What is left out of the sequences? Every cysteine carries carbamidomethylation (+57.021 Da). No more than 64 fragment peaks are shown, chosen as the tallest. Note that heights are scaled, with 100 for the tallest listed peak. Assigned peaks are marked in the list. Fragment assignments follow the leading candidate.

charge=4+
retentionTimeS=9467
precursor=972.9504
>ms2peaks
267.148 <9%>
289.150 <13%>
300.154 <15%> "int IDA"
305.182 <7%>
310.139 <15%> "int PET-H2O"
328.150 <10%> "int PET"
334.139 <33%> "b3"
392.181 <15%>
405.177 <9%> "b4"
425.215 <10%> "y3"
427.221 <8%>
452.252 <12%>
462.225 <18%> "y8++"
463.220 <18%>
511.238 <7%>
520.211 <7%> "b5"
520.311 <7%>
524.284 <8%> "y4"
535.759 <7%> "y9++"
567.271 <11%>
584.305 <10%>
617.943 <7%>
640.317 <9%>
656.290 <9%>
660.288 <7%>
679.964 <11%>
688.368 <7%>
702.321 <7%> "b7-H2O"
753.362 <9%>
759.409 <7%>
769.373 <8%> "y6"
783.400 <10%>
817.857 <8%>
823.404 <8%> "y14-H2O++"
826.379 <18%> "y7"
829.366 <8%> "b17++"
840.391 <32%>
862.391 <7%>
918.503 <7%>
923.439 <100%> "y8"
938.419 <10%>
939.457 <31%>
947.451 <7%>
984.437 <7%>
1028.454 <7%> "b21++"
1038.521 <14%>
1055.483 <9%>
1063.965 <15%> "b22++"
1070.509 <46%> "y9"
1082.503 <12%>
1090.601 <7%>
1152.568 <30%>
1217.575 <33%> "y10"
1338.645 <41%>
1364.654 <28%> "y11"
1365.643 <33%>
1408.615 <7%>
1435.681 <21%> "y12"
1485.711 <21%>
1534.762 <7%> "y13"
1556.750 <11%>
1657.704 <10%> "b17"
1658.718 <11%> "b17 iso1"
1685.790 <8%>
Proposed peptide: ADFADSIDANAVHGSDAPETAAVEVAFFFPGMNVYSR, probability 0.90
PTMs: none; Formula: C173H250N44O57S; Calculated mass: 3887.7737 Da; Precursor error: -0.3 ppm; Intensity explained: 48%; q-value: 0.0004; Order not shown by the fragments: A1-F3, S6-A17, P18-A21, V23-E24, M32-N33, Y35-R37

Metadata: Derived from Cupriavidus metallidurans CH34. Conditions of this sample: medium: Tris-buffered mineral salt medium with sodium gluconate. Enzyme: trypsin. The spectra come from Orbitrap Exploris 480, and fragmentation was by HCD.